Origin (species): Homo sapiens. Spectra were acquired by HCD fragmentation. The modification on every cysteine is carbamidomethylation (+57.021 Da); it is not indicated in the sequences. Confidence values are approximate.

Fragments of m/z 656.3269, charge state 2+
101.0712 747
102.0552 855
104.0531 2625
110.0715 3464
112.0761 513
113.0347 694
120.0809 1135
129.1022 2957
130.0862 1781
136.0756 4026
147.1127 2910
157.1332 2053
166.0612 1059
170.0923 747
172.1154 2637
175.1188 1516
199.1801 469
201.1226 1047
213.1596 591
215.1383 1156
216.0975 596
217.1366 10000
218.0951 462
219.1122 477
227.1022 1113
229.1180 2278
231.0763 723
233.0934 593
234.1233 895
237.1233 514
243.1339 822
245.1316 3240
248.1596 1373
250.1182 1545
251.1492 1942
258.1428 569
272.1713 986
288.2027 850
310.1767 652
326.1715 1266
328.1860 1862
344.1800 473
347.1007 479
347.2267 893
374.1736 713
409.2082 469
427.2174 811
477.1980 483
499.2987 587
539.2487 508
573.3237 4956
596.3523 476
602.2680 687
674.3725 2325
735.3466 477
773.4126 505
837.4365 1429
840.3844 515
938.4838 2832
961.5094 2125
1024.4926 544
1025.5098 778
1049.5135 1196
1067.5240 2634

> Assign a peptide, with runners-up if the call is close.
MLETYTPEVTK (secure)

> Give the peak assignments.
imm E = 102.0552, imm M = 104.0531, y1-H2O+ = 129.1022, y1-NH3+ = 130.0862, imm Y = 136.0756, y1+ = 147.1127, int(VT) = 201.1226, int(LE-CO) = 215.1383, a2+ = 217.1366, int(PE) = 227.1022, int(EV) = 229.1180, int(LE) = 243.1339, b2+ = 245.1316, y2+ = 248.1596, int(PEV) = 326.1715, int(LET) = 344.1800, y3+ = 347.2267, b3+ = 374.1736, int(TPEV) = 427.2174, y5+ = 573.3237, y6+ = 674.3725, y7+ = 837.4365, y8+ = 938.4838, y9-H2O+ = 1049.5135, y9+ = 1067.5240

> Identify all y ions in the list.
y1, y2, y3, y5, y6, y7, y8 and y9.

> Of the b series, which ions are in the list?
b2 and b3.

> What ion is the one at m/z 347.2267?
The m/z 347.2267 peak is y3+, meaning the last 3 residues (VTK), charge 1+.